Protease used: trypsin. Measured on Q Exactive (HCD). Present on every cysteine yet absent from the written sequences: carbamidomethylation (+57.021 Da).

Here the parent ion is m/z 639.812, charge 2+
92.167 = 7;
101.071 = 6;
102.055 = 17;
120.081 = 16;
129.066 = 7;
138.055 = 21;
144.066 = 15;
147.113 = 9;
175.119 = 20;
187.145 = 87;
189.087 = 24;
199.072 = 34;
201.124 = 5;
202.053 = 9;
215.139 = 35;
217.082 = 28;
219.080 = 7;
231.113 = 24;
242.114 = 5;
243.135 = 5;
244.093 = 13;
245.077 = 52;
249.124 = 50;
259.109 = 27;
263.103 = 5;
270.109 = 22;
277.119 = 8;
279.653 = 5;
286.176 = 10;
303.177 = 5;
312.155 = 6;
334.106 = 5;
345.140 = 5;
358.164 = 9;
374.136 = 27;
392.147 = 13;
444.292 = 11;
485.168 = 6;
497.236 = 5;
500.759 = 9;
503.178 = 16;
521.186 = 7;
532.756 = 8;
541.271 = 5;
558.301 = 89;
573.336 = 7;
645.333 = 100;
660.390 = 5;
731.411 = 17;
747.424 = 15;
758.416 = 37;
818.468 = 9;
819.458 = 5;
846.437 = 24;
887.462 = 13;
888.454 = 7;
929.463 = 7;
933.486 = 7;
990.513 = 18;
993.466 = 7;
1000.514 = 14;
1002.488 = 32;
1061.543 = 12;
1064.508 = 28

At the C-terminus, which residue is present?
Arginine, R.

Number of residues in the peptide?
Its length is 11 residues.

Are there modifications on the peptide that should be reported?
None to report.

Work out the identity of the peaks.
175.119 is y1 +R; 303.177 is y2 +Q; 558.301 is y5 +PSA; 279.653 is y5++; 645.333 is y6 +S; 758.416 is y7 +L; 887.462 is y8 +E; 1002.488 is y9 +D; 277.119 is b2 +EF; 392.147 is b3 +D; 521.186 is b4 +E; 541.271 is y5-NH3; 259.109 is b2-H2O; 374.136 is b3-H2O; 503.178 is b4-H2O; 102.055 is a1; 249.124 is a2; 201.124 is internal LS; 215.139 is internal EL-CO; 217.082 is internal DE-CO; 243.135 is internal EL; 245.077 is internal DE; 263.103 is internal FD; 358.164 is internal DEL; 101.071 is imm. Q; 120.081 is imm. F

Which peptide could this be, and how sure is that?
EFDELSPSAQR - 90%

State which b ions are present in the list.
b2, b3 and b4.

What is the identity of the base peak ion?
The ion observed at m/z 645.333 is y6. It represents the last 6 residues (SPSAQR), charge 1+.